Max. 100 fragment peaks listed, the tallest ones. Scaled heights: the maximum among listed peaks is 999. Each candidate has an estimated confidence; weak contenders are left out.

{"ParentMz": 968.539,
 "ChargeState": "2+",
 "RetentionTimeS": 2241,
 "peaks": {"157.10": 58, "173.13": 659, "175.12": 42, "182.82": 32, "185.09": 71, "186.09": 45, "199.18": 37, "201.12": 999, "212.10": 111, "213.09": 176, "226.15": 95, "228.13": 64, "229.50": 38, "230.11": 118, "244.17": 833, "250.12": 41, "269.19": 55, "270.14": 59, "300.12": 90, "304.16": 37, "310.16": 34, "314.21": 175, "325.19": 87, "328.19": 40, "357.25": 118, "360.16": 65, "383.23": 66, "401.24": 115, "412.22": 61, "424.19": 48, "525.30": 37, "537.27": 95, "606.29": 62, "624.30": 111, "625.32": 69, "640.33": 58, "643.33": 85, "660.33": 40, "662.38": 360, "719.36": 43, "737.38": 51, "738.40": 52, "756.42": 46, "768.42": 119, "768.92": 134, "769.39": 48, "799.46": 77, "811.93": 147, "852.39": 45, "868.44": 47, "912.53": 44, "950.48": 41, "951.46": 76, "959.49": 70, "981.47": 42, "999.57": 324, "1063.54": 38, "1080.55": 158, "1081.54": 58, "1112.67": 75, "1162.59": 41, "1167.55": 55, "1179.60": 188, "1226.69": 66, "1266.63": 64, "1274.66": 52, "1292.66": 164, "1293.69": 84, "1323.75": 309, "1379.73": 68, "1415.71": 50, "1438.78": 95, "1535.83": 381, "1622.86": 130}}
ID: TVISPDPNISIDEVVIPK (confidence 99%)
PTMs: none
Elemental formula: C87H146N20O29
Calculated mass: 1935.0565 Da
Intensity explained: 70%
Bond coverage: 10 of 17
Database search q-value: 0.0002
Neutral mass: 1935.063 Da
Peaks accounted for:
- y2, 244.17
- y3, 357.25
- y7, 799.46
- y9, 999.57
- y10, 1112.67
- y12, 1323.75
- y12 2+, 662.38
- y13, 1438.78
- y14, 1535.83
- y14 2+, 768.42
- y15, 1622.86
- y15 2+, 811.93
- b2, 201.12
- b3, 314.21
- b4, 401.24
- y2-H2O, 226.15
- b4-H2O, 383.23
- a2, 173.13
- int SP-CO, 157.10
- int SP, 185.09
- int PN, 212.10
- int PD, 213.09
- int NI, 228.13
- int SPD, 300.12
- int PNI, 325.19
- int EVV, 328.19
- int PNIS, 412.22
- int PDPNI, 537.27
- int PDPNIS, 624.30
- int PNISID, 640.33
- y14 2+ isotope, 768.92

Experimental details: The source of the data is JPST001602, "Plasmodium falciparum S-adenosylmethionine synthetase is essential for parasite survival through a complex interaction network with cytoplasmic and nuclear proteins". Sample conditions: organism: Plasmodium falciparum; strain: NF54; extract: streptavidin pull-down of biotinylated proteins; method: nanoLC-MS/MS Orbitrap Exploris 480 DDA positive mode. The peptides come from proteins digested with trypsin. The experiment used HCD for fragmentation.